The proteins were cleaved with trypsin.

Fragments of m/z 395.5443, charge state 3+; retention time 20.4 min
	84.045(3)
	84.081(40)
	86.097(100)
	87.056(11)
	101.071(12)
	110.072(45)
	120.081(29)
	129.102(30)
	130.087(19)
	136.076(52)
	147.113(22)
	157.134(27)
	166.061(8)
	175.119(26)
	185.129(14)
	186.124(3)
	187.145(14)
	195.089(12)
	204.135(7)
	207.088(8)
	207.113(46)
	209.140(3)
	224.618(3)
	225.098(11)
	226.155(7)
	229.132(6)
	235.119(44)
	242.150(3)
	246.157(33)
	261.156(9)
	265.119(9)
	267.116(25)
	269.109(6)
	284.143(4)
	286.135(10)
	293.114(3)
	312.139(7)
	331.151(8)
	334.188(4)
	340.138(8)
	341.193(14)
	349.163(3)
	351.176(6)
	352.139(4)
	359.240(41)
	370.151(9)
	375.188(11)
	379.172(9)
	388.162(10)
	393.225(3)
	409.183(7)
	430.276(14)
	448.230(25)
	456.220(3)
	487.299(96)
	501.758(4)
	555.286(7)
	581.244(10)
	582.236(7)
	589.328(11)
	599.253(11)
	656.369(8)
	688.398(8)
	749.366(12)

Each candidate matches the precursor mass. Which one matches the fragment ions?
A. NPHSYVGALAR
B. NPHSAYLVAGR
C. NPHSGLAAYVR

Answer: A
Per candidate, the matched b and y ions number 7 for A, 2 for B and 3 for C.

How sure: confident, 99%
Peak labels: 86.097 [imm L/I], 87.056 [a1], 110.072 [imm H], 136.076 [imm Y], 157.134 [internal AL-CO], 175.119 [y1], 185.129 [internal AL], 207.088 [internal HS-H2O], 225.098 [internal HS], 229.132 [y2-NH3], 235.119 [internal PH], 242.150 [internal GAL], 246.157 [y2], 331.151 [b3-H2O], 349.163 [b3], 359.240 [y3], 370.151 [internal HSY-H2O], 388.162 [internal HSY], 430.276 [y4], 487.299 [y5], 581.244 [b5-H2O], 582.236 [b5-NH3], 599.253 [b5]